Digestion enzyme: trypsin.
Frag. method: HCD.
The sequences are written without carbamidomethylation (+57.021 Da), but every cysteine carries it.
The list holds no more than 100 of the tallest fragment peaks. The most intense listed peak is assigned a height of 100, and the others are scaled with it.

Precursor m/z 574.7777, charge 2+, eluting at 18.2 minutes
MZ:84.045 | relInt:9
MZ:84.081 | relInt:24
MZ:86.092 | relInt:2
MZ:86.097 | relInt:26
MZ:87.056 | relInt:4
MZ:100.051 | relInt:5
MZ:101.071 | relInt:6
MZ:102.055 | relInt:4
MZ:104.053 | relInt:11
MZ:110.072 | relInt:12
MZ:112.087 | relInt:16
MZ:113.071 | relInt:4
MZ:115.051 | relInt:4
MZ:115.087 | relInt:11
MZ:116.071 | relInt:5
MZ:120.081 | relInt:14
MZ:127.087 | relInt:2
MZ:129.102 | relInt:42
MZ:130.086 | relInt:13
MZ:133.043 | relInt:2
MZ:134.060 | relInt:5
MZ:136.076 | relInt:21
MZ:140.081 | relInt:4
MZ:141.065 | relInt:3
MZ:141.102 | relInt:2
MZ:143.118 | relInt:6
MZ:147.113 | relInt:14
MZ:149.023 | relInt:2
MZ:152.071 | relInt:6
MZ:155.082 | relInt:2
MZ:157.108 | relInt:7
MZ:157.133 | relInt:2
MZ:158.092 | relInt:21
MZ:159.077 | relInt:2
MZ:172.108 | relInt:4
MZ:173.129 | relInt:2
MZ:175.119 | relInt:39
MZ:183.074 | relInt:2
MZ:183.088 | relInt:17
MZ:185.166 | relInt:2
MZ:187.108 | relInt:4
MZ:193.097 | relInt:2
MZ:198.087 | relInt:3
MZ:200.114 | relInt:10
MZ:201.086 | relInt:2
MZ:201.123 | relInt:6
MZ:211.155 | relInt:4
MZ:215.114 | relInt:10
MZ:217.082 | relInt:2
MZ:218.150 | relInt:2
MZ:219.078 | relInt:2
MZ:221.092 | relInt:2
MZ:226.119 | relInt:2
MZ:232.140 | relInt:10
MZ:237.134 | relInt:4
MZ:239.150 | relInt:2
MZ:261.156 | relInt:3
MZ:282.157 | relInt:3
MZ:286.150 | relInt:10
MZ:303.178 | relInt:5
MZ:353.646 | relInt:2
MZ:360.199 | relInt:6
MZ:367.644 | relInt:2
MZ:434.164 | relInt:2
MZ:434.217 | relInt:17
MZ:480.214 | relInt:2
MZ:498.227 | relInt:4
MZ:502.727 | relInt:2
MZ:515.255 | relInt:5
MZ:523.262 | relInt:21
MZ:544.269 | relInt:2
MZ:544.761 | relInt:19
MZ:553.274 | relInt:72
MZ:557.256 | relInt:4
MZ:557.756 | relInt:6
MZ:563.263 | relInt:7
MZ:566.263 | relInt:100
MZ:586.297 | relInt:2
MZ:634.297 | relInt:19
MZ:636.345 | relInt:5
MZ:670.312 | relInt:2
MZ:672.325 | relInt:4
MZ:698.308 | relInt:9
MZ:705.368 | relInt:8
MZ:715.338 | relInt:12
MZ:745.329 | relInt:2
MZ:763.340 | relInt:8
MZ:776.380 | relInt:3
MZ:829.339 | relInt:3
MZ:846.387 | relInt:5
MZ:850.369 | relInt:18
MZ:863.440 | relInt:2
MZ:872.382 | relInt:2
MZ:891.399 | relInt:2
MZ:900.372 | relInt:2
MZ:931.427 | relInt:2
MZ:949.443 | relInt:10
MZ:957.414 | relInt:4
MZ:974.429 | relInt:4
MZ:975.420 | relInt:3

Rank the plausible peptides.
(carb)-RVSEAEMAGR (firm)

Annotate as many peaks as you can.
- 84.045: imm E-H2O
- 102.055: imm E
- 104.053: imm M
- 112.087: imm R-NH3
- 157.108: y1-H2O
- 158.092: y1-NH3
- 175.119: y1
- 187.108: internal VS
- 200.114: b1
- 201.086: internal EA
- 215.114: y2-NH3
- 217.082: internal SE
- 232.140: y2
- 282.157: b2-NH3
- 286.150: y3-NH3
- 303.178: y3
- 434.217: y4
- 498.227: b4-NH3
- 515.255: b4
- 563.263: y5
- 566.263: p-NH3^2
- 586.297: b5
- 634.297: y6
- 698.308: b6-NH3
- 715.338: b6
- 745.329: y7-H2O
- 763.340: y7
- 846.387: b7
- 850.369: y8
- 931.427: y9-H2O
- 949.443: y9
- 957.414: b9-NH3
- 974.429: b9

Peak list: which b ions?
b1, b4, b5, b6, b7 and b9.